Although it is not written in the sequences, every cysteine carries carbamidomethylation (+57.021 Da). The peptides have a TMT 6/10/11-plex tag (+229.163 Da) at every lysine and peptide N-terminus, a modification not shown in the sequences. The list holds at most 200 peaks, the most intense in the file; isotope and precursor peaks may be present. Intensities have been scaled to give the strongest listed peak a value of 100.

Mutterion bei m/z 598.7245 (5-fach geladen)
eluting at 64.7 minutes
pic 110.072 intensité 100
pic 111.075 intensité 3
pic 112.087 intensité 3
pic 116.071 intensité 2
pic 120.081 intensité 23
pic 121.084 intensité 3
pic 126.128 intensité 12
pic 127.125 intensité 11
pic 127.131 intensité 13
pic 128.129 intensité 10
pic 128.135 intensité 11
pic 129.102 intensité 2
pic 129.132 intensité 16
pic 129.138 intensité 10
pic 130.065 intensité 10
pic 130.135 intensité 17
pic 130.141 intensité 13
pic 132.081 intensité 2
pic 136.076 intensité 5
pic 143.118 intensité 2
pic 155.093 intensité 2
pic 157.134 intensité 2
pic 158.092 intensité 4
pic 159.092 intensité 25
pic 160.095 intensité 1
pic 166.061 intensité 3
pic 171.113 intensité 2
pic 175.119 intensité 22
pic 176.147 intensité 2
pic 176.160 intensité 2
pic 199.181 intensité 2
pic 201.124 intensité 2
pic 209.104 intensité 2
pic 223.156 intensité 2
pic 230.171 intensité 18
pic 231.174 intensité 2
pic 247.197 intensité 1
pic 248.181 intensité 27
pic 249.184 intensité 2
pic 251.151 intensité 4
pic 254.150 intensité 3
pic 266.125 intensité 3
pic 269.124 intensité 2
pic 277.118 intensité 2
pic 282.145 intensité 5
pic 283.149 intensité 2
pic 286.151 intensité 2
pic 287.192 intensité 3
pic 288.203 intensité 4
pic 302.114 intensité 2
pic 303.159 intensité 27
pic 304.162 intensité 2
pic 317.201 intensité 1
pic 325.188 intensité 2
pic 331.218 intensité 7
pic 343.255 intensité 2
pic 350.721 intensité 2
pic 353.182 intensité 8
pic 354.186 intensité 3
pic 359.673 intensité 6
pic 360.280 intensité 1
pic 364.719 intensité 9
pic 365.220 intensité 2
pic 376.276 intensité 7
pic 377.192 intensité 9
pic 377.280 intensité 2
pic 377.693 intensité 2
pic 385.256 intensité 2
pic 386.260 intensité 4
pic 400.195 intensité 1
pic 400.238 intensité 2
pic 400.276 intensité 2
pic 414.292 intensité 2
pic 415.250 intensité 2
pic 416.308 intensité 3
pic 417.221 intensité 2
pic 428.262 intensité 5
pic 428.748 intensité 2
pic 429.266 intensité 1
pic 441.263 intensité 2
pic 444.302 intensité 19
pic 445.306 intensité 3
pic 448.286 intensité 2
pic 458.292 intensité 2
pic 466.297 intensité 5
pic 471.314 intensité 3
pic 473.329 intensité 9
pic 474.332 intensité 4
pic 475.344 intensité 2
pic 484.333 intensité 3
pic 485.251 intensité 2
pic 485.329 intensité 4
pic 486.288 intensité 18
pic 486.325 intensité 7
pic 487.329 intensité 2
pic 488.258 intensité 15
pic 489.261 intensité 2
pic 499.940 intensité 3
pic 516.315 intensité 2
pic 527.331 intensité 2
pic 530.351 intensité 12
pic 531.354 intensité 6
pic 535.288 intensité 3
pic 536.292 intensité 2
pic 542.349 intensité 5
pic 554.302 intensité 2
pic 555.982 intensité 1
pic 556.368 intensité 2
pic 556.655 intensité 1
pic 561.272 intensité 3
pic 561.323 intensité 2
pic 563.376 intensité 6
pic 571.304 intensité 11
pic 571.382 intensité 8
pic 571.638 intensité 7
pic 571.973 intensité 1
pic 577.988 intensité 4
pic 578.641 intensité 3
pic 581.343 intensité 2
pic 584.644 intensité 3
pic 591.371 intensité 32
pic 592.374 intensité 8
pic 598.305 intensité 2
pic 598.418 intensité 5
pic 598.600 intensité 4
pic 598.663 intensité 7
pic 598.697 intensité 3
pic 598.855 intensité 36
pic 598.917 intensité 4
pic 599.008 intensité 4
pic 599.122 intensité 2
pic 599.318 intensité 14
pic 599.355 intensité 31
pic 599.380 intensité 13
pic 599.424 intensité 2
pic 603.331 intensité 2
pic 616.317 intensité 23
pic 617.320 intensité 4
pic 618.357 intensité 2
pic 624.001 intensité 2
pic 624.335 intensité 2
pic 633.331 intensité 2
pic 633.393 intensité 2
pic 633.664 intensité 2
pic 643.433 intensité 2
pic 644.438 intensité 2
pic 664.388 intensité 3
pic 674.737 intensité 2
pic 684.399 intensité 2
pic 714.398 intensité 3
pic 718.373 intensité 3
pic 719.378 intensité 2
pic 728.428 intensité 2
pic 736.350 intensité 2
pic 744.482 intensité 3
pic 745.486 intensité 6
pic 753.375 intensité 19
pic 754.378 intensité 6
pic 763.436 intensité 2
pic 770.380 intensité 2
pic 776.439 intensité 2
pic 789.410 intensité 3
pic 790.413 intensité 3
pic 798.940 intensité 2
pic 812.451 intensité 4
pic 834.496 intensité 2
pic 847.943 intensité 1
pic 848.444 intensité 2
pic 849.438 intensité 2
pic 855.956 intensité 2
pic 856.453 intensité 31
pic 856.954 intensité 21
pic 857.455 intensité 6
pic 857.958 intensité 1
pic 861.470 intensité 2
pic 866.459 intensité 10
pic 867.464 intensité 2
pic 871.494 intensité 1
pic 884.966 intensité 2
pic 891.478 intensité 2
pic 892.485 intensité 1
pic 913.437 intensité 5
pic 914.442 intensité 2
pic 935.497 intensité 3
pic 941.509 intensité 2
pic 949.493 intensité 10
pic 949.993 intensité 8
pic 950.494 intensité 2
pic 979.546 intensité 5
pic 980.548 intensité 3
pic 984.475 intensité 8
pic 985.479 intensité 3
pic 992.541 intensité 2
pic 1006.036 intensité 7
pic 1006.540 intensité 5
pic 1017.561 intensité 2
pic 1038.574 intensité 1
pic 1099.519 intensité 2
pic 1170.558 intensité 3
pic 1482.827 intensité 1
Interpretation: TLFHAGIDRQEVDWLLLHQANQR
Estimated confidence: very strong
Could also be: none found
Theoretical neutral mass: 2988.5885 Da; Error: -0.8 ppm; Bonds covered: 17 of 22; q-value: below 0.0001; Neutral mass: 2988.586 Da
Marked peaks:
* 110.072 = immonium H
* 111.075 = immonium H M+1
* 112.087 = immonium R-NH3
* 120.081 = immonium F
* 121.084 = immonium F M+1
* 126.128 = reporter
* 127.125 = reporter
* 127.131 = reporter
* 128.129 = reporter
* 128.135 = reporter
* 129.132 = reporter
* 129.138 = reporter
* 130.135 = reporter
* 130.141 = reporter
* 143.118 = int(GI-CO)
* 158.092 = y1-NH3
* 159.092 = immonium W
* 160.095 = immonium W M+1
* 171.113 = int(GI)
* 175.119 = y1
* 209.104 = int(HA)
* 223.156 = int(LH-CO)
* 230.171 = cleaved tag
* 231.174 = cleaved tag M+1
* 251.151 = int(LH)
* 266.125 = int(HQ)
* 286.151 = y2-NH3
* 302.114 = int(DW)
* 331.218 = b1
* 364.719 = b4 2+
* 365.220 = b4 2+ M+1
* 377.192 = y6 2+
* 377.693 = y6 2+ M+1
* 400.195 = y3-NH3
* 400.238 = b5 2+
* 416.308 = a2
* 417.221 = y3
* 428.748 = b6 2+
* 444.302 = b2
* 445.306 = b2 M+1
* 488.258 = y4
* 489.261 = y4 M+1
* 499.940 = b11 3+
* 563.376 = a3
* 571.304 = b13 3+
* 571.638 = b13 3+ M+1
* 571.973 = b13 3+ M+2
* 591.371 = b3
* 592.374 = b3 M+1
* 616.317 = y5
* 617.320 = y5 M+1
* 633.331 = b14 3+
* 633.664 = b14 3+ M+1
* 728.428 = b4
* 736.350 = y6-NH3
* 753.375 = y6
* 754.378 = y6 M+1
* 798.940 = b12 2+
* 847.943 = b13-NH3 2+
* 848.444 = b13-NH3 2+ M+1
* 849.438 = y21 3+
* 856.453 = b13 2+
* 856.954 = b13 2+ M+1
* 857.455 = b13 2+ M+2
* 857.958 = b13 2+ M+3
* 866.459 = y7
* 867.464 = y7 M+1
* 949.493 = b14 2+
* 949.993 = b14 2+ M+1
* 950.494 = b14 2+ M+2
* 979.546 = y8
* 980.548 = y8 M+1
* 1006.036 = b15 2+
* 1006.540 = b15 2+ M+1

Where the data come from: The sample was taken from Synechococcus elongatus PCC 7942 = FACHB-805. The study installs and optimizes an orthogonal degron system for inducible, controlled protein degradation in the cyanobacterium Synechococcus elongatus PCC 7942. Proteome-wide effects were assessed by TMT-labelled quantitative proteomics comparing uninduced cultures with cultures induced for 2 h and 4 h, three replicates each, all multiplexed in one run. Acetone precipitation, TFE-assisted reduction/alkylation, trypsin/LysC digestion, C18 StageTip cleanup, TMT labelling and pooling; nanoLC C18 125-min gradient on Q Exactive HF-X, top-15 HCD DDA. Sample details: strain: PCC 7942; method: TMT labelling, nanoLC-MS/MS Q Exactive HF-X, HCD DDA; mixed conditions: uninduced, 2 h induced, 4 h induced degron system (3 replicates each). Protein cleavage by trypsin.